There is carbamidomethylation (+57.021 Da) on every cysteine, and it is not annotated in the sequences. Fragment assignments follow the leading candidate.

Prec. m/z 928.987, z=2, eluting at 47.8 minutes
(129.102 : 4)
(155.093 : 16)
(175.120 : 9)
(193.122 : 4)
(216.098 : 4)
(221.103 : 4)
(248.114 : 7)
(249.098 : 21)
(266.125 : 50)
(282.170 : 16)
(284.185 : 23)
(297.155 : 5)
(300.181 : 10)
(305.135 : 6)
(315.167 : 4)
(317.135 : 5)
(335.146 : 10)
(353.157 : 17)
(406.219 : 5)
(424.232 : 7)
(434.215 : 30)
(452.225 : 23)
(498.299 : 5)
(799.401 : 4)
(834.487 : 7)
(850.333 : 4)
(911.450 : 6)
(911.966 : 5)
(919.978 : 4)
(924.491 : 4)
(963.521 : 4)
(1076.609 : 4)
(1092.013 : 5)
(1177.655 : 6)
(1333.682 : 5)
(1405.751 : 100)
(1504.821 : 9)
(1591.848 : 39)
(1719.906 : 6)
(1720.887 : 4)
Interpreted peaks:
- y1, 175.120
- y7, 834.487
- y8, 963.521
- y9, 1076.609
- y10, 1177.655
- y12, 1405.751
- y13, 1504.821
- y14, 1591.848
- y15, 1719.906
- b2, 266.125
- b3, 353.157
- b4, 452.225
- b2-H2O, 248.114
- b2-NH3, 249.098
- b3-H2O, 335.146
- b4-H2O, 434.215
- a4, 424.232
- parent-H2O(2+), 919.978
- QS internal, 216.098
- QSV-H2O internal, 297.155
- QSV internal, 315.167
Possible peptides:
1. HQSVPMTLEAQYLLAR: 0.99
Elemental formula: C82H133N23O24S; Share of listed intensity explained: 73%; Backbone bonds with an ion: 9 of 15; Observed mass: 1855.959 Da; Residues the ladder does not order: P5-M6, A10-A15

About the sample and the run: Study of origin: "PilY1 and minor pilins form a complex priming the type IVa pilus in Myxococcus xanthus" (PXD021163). Organism(s): Myxococcus xanthus DK 1622. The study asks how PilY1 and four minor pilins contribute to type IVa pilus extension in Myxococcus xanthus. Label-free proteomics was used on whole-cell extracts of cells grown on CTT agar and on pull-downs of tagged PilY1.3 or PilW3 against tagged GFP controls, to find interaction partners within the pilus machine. Conditions of this sample: strain: DK1622 derivative. Digestion: trypsin. MS used: Q Exactive.